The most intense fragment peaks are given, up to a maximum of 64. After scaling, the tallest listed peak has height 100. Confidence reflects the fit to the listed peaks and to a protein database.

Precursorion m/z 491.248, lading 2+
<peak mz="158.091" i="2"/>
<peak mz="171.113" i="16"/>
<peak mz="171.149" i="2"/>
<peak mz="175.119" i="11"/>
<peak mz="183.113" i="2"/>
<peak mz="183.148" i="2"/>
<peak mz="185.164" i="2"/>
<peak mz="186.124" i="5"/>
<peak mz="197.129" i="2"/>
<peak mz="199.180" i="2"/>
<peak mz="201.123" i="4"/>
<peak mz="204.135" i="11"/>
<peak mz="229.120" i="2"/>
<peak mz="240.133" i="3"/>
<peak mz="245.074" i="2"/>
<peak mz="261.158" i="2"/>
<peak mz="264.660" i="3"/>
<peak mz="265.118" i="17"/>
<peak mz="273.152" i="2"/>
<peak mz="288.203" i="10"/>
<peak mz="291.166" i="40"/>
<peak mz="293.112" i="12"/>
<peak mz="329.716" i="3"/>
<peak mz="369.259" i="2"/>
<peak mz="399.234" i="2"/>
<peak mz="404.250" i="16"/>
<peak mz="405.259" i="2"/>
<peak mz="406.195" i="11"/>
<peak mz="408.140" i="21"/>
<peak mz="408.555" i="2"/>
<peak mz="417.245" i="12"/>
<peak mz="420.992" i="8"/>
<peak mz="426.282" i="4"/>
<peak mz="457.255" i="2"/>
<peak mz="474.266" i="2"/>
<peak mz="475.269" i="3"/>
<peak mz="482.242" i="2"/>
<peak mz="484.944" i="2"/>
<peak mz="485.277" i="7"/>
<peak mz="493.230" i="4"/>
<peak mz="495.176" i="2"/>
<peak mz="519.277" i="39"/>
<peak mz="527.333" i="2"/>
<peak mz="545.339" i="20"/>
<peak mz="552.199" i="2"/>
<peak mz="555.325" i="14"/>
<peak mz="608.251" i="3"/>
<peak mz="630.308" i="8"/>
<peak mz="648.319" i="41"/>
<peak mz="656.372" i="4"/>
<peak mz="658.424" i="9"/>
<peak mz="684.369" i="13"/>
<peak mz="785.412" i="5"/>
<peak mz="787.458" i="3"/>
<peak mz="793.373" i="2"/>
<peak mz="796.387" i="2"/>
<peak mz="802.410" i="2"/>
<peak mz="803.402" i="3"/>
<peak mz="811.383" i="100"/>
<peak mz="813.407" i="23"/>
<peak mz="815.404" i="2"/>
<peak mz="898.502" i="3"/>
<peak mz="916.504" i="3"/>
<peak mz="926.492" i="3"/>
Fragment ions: {"y2 +GK": 204.135, "y3 +S": 291.166, "y4 +I": 404.250, "y5 +D": 519.277, "y6 +E": 648.319, "y7 +Y": 811.383, "y7 2+": 406.195, "b2 +GI": 171.113, "y2-H2O": 186.124, "y6-H2O": 630.308, "y7-H2O": 793.373, "p-H2O 2+": 482.242, "int(IS-H2O)": 183.113, "int(IS)": 201.123, "int(DI)": 229.120, "int(YE-CO)": 265.118, "int(YE)": 293.112, "int(YED)": 408.140}
Leading candidate: GIYEDISGK (confidence 99%)
Mods: none
Explained intensity: 62%
Backbone bonds with an ion: 6 of 8
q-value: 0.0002
Source protein: Molybdopterin adenylyltransferase (mog, O66472)
Order taken from the database: G1-I2, G8-K9
Probable second peptide in the scan: RLVGEEEIKELR/3 at m/z 490.95, with y1 175.119, y2 288.203, b3 369.259, y3 417.245, b4 426.282, y4 545.339, b5 555.325, y5 658.424, b6 684.369, b7 813.407, y7 916.504, b8 926.492

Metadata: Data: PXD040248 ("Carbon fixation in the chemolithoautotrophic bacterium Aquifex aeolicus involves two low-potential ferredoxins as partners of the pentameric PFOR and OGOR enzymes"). Sampled organism(s): Aquifex aeolicus. Experimental condition: strain: VF5; material: cells; medium: SME mineral medium with H2/CO2 and thiosulfate; time: late exponential phase; extract: soluble fraction. Peptides were generated by digestion with trypsin. The measurements used Q Exactive as the mass spectrometer and HCD for fragmentation.